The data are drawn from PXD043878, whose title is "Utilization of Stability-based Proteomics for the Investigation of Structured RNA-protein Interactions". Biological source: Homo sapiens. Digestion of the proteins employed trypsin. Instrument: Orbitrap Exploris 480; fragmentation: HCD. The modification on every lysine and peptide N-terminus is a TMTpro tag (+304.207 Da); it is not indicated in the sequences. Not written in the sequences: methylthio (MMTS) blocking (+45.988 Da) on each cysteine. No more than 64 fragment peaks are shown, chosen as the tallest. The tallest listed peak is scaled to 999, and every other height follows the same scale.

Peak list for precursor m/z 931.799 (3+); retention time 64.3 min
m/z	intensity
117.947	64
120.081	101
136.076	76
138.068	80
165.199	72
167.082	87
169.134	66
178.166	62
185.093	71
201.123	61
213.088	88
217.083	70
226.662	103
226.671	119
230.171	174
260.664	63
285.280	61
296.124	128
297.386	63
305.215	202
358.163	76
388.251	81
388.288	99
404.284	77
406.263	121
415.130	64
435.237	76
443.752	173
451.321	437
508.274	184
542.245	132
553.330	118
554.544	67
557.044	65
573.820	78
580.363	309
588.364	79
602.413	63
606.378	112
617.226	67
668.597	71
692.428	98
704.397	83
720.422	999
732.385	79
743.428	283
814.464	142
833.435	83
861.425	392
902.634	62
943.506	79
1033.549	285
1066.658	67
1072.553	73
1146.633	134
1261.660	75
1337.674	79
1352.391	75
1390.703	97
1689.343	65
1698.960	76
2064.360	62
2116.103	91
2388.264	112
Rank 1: TLSNPSELDELMSEEAYEK (prob. 0.99)
Modifications: only the fixed ones | Explained intensity: 52% | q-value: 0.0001 | Cleavage: one end was not made by the enzyme
Fragment ions:
imm Y: 136.08
internal PS-H2O: 167.08
internal PS: 185.09
internal LS: 201.12
internal SE: 217.08
tag ion: 305.22
internal ELD: 358.16
b1: 406.26
y1: 451.32
internal PSELD: 542.25
y2: 580.36
b3-H2O: 588.36
b3: 606.38
a4: 692.43
b4: 720.42
y3: 743.43
y4: 814.46
y5: 943.51
b7: 1033.55
y6: 1072.55
b8: 1146.63
b9: 1261.66
b10: 1390.70